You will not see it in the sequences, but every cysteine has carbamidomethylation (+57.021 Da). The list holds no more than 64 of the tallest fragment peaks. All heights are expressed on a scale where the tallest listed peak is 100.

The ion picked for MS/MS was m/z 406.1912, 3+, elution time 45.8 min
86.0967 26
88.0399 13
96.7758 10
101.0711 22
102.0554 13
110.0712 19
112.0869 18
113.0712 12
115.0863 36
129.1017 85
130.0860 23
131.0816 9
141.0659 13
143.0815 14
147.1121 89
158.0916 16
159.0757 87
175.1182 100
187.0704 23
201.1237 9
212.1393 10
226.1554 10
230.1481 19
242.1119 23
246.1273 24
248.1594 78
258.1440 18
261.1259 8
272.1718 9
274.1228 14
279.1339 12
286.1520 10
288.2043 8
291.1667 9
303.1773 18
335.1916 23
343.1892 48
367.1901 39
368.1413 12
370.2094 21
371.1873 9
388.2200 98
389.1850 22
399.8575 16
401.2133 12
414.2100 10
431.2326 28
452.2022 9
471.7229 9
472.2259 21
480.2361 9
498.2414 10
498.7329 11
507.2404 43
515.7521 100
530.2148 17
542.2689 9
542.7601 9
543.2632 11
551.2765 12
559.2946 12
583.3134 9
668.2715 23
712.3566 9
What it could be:
1. DAARDEQQQR | 0.99
Modified residues: none | Theoretical neutral mass: 1215.5592 Da | Share of listed intensity explained: 36% | Order not fixed by the main ion series: D5-E6
Fragment assignments:
y1 +R 175.1182
y2 +Q 303.1773
y3 +Q 431.2326
y4 +Q 559.2946
y7^2 +RDE 480.2361
y8^2 +A 515.7521
y9^2 +A 551.2765
b2 +DA 187.0704
b4 +AR 414.2100
y1-NH3 158.0916
y2-NH3 286.1520
y4-NH3 542.2689
y7-NH3^2 471.7229
y8-NH3^2 507.2404
y9-NH3^2 542.7601
a1 88.0399
a2 159.0757
immonium Q 101.0711
immonium E 102.0554
immonium R-NH3 112.0869
y9-NH3^2+i 543.2632

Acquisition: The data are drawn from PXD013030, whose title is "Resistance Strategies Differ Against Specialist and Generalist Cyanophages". The sample: organism: Synechococcus; treatment: cyanophage infection. The protein sample was treated with trypsin for digestion. Peptides were fragmented with HCD and the spectra were recorded on Q Exactive.